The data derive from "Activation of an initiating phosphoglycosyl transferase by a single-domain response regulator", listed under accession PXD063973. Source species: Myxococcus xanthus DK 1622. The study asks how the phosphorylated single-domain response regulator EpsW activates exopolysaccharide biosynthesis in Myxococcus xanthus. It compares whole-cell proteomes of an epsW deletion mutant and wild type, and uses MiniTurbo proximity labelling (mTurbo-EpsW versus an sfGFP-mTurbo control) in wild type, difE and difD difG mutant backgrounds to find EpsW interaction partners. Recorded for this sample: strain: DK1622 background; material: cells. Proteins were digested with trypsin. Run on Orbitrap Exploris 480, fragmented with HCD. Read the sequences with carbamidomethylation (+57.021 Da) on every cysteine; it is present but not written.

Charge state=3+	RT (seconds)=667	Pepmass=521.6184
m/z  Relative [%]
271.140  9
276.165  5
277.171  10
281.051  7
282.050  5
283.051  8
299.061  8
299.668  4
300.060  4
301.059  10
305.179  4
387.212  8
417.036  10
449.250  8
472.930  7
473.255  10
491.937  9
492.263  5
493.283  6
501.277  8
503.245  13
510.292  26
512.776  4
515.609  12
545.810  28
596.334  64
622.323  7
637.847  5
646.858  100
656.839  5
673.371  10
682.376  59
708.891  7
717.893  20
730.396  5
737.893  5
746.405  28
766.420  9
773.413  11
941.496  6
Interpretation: AGAATTAPRPAPPAASR (99%)
Molecular formula: C66H111N23O21; Precursor error: +0.6 ppm; Share of listed intensity explained: 69%; Bond coverage: 10 of 16; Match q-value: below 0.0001; Protein's organism: Myxococcus xanthus; Measured neutral mass: 1561.833 Da
Annotated peaks: 271.140: b4, 299.668: y6^2+, 501.277: y5, 510.292: y10^2+, 515.609: precursor-H2O^3+, 545.810: y11^2+, 596.334: y12^2+, 637.847: y13-H2O^2+, 646.858: y13^2+, 673.371: y14-H2O^2+, 682.376: y14^2+, 708.891: y15-H2O^2+, 717.893: y15^2+, 737.893: y16-NH3^2+, 746.405: y16^2+, 766.420: y8